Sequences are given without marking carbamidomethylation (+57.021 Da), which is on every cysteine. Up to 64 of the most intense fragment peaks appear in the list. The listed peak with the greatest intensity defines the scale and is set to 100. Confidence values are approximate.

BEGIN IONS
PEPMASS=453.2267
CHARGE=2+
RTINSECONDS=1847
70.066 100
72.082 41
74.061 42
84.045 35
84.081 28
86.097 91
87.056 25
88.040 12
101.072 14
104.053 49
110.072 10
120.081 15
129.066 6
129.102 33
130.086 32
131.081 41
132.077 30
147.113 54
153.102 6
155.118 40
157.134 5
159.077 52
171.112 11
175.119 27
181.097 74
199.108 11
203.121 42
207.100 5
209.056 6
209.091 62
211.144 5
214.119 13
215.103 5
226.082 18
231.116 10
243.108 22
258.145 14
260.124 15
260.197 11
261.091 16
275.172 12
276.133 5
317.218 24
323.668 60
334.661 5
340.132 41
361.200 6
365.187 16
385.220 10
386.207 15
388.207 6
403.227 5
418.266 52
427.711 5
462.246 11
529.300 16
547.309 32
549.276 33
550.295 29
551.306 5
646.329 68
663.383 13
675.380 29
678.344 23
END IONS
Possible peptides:
#1 SATPSTWR, probability 99%
Formula: C39H60N12O13
Monoisotopic mass: 904.4403 Da
Error: -1.6 ppm
Intensity explained: 29%
Bond coverage: 6 of 7
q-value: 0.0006
Taxon: Drosophila melanogaster
Precursor neutral mass: 904.439 Da
Ion assignments: 175.119 (y1), 361.200 (y2), 462.246 (y3), 549.276 (y4), 646.329 (y5), 323.668 (y5++), 159.077 (b2), 260.124 (b3), 365.187 (y6-H2O++), 131.081 (a2), 70.066 (Imm-P), 74.061 (Imm-T)

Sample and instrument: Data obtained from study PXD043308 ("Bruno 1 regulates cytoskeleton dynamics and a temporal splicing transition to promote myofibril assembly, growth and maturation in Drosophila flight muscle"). Organism: Drosophila melanogaster. The sample: material: flight muscle. Protein cleavage by trypsin. Instrument and fragmentation method: Q Exactive HF, HCD.